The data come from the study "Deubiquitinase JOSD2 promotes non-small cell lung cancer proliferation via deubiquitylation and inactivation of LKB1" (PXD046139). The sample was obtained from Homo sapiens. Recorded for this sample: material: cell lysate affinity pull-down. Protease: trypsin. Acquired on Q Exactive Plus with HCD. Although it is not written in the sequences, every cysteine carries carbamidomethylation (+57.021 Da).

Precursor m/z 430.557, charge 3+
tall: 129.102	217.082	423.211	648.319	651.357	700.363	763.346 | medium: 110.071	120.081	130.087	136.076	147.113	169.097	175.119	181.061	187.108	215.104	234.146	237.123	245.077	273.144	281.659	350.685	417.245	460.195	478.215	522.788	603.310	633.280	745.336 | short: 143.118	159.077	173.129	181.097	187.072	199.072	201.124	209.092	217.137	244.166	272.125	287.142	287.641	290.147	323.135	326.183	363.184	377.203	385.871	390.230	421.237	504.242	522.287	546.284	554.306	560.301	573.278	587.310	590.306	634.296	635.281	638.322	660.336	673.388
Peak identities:
- y1, 175.12
- y3, 417.25
- y4, 546.28
- y5, 603.31
- y6, 700.36
- y6^2, 350.69
- b5, 590.31
- b2-NH3, 209.09
- b4-NH3, 460.20
- b5-NH3, 573.28
- b5-NH3^2, 287.14
- imm(H), 110.07
Assignment: KD(-18.01)HNIPGELER (fairly high)
Chemical formula: C55H88N18O18
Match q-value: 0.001
Measured neutral mass: 1288.649 Da